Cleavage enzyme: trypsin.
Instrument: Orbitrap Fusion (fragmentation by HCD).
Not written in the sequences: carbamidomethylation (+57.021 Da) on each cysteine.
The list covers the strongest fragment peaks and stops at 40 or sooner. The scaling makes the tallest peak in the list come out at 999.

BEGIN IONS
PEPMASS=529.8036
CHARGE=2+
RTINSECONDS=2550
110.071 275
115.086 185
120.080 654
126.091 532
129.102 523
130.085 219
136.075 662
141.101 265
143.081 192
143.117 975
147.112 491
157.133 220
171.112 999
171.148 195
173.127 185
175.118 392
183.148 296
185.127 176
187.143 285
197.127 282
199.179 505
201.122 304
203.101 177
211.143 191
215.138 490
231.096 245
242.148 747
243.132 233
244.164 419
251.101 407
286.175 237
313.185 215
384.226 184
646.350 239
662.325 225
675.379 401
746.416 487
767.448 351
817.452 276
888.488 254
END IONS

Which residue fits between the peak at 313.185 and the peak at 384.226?
The peaks are 71.041 apart, matching alanine (A) with residue mass 71.037.

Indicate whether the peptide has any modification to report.
No, nothing to report.

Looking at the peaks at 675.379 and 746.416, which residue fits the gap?
The gap comes to 71.037. The residue that fits is alanine (A), residue mass 71.037.

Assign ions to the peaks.
AA-CO internal at 115.086; imm F at 120.080; y1-H2O at 129.102; y1-NH3 at 130.085; AA internal at 143.081; a2 at 143.117; y1 at 147.112; LA-CO internal at 157.133; b2 at 171.112; LA internal at 185.127; b3 at 242.148; y2 at 244.164; b4 at 313.185; b5 at 384.226; y6 at 675.379; y7 at 746.416; y8 at 817.452; y9 at 888.488

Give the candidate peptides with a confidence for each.
GLAAAGLNFPK
Est. probability: 99%

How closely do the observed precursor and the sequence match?
Error in ppm: +0.6 (calculated m/z 529.8033).

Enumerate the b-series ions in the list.
b2, b3, b4 and b5.

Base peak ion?
Assignment for m/z 171.112: b2, i.e. the first 2 residues (GL), charge 1+.